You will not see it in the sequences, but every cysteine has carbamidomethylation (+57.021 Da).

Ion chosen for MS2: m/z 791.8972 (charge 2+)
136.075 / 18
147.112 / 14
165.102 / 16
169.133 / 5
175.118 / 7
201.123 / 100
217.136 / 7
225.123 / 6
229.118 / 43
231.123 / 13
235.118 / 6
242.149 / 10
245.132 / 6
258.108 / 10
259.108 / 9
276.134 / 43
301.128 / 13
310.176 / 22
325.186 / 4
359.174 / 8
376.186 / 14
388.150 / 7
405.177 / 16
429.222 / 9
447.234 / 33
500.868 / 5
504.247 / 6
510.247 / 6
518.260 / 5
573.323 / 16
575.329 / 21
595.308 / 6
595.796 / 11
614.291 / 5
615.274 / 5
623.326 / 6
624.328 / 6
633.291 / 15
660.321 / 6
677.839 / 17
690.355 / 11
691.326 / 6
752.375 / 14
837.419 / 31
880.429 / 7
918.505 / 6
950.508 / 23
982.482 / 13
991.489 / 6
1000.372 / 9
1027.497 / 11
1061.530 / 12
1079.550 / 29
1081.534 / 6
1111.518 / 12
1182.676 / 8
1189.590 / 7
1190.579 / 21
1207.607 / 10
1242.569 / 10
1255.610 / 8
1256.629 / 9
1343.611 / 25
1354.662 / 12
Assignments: 147.112 y1 +K, 310.176 y2 +Y, 447.234 y3 +H, 575.329 y4 +K, 690.355 y5 +D, 837.419 y6 +F, 950.508 y7 +I, 1079.550 y8 +E, 1207.607 y9 +Q, 677.839 y10++ +F, 229.118 b2 +DI, 376.186 b3 +F, 504.247 b4 +Q, 633.291 b5 +E, 429.222 y3-H2O, 1061.530 y8-H2O, 1189.590 y9-H2O, 1190.579 y9-NH3, 595.308 y9-H2O++, 595.796 y9-NH3++, 615.274 b5-H2O, 1255.610 b10-H2O, 201.123 a2, 258.108 internal QE, 276.134 internal FQ, 301.128 internal HY, 405.177 internal FQE, 518.260 internal IFQE, 136.075 immonium Y
Best hit: DIFQEIFDKHYK (99%)
Mods: none
Calculated mass: 1581.7827 Da
Precursor error: -1.8 ppm
Share of listed intensity explained: 65%
Bonds covered: 10 of 11
Protein match: Isocitrate dehydrogenase [NADP], mitochondrial (IDH2, P48735)
Neutral mass: 1581.780 Da
Order not shown by the fragments: D1-I2

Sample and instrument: Material from Homo sapiens was analysed. Recorded for this sample: material: retinal pigment epithelium, organelle-enriched fraction; clinical group: early AMD (Minnesota Grading System stage 2). Protein cleavage by trypsin. Instrument of acquisition: Orbitrap Fusion Lumos.